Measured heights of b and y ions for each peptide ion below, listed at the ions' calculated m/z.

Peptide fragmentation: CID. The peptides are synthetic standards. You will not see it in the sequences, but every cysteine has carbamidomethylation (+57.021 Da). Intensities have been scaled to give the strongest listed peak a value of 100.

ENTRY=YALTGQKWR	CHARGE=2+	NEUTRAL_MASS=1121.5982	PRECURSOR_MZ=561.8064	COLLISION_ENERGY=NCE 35
  Peak m/z  Rel. Int. assignment
--------------------------------
    175.12          3         y1
    235.11         26         b2
    337.69          5      y5 2+
    348.19          7         b3
    361.20         20         y2
    388.21         21      y6 2+
    444.76        100      y7 2+
    449.24          7         b4
    474.75          2      b8 2+
    480.27         39      y8 2+
    489.29         14         y3
    506.26          2         b5
    617.35         11         y4
    634.32          3         b6
    674.37         63         y5
    762.41          4         b7
    775.42         77         y6
    888.51         33         y7
    948.49          6         b8
    959.54          4         y8
$$$$

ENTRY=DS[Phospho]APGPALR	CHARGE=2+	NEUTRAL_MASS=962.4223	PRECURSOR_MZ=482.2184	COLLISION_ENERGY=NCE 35
  Peak m/z  Rel. Int. assignment
--------------------------------
    175.12          4         y1
    228.65         12      y4 2+
    257.16          5      y5 2+
    283.03          8         b2
    288.20          3         y2
    305.69         19      y6 2+
    341.21          3      y7 2+
    354.07         14         b3
    359.24          1         y3
    424.70          7      y8 2+
    451.12          3         b4
    456.29          6         y4
    508.14          1         b5
    513.31          6         y5
    610.37        100         y6
    681.40         16         y7
$$$$

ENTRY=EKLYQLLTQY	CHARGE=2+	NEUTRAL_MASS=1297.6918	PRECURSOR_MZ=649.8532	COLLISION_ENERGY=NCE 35
  Peak m/z  Rel. Int. assignment
--------------------------------
    182.08          2         y1
    258.14          4         b2
    310.14         32         y2
    371.23          9         b3
    388.22          2      b6 2+
    411.19         91         y3
    444.76          4      b7 2+
    495.29         10      b8 2+
    524.27         56         y4
    534.29         40         b4
    559.32         94      b9 2+
    585.33          4      y9 2+
    637.36         58         y5
    662.35         17         b5
    765.41         43         y6
    775.43         45         b6
    888.52        100         b7
    928.48         15         y7
    989.57         41         b8
   1041.56         16         y8
   1117.63         26         b9
$$$$

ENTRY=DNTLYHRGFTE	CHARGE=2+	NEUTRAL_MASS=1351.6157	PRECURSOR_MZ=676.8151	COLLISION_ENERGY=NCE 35
  Peak m/z  Rel. Int. assignment
--------------------------------
    230.08          9         b2
    249.11          8         y2
    331.12         13         b3
    372.67          1      b6 2+
    373.68          3      y6 2+
    396.18          2         y3
    444.21          7         b4
    450.72          3      b7 2+
    453.20          1         y4
    455.21          6      y7 2+
    479.23          8      b8 2+
    511.76         10      y8 2+
    552.76         39      b9 2+
    562.28         33      y9 2+
    603.29         28     b10 2+
    607.27          6         b5
    609.30         36         y5
    619.30         63     y10 2+
    744.33         16         b6
    746.36         78         y6
    900.43         15         b7
    909.42        100         y7
    957.45          4         b8
   1022.51         20         y8
   1104.52         10         b9
   1123.55          5         y9
   1205.57          2        b10
$$$$

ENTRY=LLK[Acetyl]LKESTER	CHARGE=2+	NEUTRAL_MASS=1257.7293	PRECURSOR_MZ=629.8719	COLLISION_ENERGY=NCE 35
  Peak m/z  Rel. Int. assignment
--------------------------------
    227.18          6         b2
    304.16          3         y2
    375.19          2      y6 2+
    384.25          2      b6 2+
    397.28         69         b3
    405.21          6         y3
    492.24         32         y4
    510.36          9         b4
    516.79        100      y8 2+
    542.82          2      b9 2+
    573.33         36      y9 2+
    621.28         74         y5
    638.46          1         b5
    749.38         64         y6
    767.50         12         b6
    854.53          2         b7
    862.46         78         y7
    955.58          1         b8
   1032.57         22         y8
   1084.62          9         b9
$$$$

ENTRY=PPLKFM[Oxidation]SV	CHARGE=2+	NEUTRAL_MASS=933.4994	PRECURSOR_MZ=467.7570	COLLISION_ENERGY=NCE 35
  Peak m/z  Rel. Int. assignment
--------------------------------
    205.12          3         y2
    365.70          2      b6 2+
    409.22          7      b7 2+
    419.23         33      y7 2+
    436.29        100         b4
    627.32          2         y5
    730.40          3         b6
    740.40          4         y6
    837.45         17         y7
$$$$